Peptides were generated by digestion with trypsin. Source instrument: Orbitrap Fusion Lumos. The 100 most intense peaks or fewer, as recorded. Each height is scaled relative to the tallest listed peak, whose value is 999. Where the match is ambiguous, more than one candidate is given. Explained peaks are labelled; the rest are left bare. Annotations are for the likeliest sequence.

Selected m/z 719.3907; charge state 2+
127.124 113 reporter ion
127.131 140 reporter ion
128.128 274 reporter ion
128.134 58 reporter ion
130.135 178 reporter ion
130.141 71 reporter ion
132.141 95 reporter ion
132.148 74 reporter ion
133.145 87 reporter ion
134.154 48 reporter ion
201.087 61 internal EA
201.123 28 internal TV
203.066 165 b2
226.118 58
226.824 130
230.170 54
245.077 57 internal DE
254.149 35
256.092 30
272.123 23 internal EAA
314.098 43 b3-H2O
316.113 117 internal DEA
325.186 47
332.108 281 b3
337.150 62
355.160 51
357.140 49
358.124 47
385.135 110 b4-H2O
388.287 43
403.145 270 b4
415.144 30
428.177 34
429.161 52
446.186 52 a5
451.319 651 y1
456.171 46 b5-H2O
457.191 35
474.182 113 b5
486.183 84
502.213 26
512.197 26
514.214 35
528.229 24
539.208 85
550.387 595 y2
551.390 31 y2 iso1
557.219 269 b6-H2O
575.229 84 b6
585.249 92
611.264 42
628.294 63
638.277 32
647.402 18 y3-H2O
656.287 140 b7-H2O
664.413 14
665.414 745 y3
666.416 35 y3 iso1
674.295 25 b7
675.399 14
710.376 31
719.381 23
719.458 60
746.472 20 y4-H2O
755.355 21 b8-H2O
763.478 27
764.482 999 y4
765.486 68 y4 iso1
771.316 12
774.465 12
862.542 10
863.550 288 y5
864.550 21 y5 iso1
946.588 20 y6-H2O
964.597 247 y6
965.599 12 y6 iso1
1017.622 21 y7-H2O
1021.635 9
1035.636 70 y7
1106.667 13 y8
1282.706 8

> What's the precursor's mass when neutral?
1436.767 Da. Working: subtract the proton mass 1.00728 from the m/z, then multiply by 2.

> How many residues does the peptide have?
Length: 11 residues.

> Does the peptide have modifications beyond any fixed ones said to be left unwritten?
Yes. The peptide carries the following: a TMTpro tag on K11.

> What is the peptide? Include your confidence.
SDEAATVVDVK[+304.2071]
Posterior probability: 0.99

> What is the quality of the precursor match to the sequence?
The calculated m/z equals 719.3914; accordingly, the error equals -1.0 ppm.

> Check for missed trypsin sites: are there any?
No.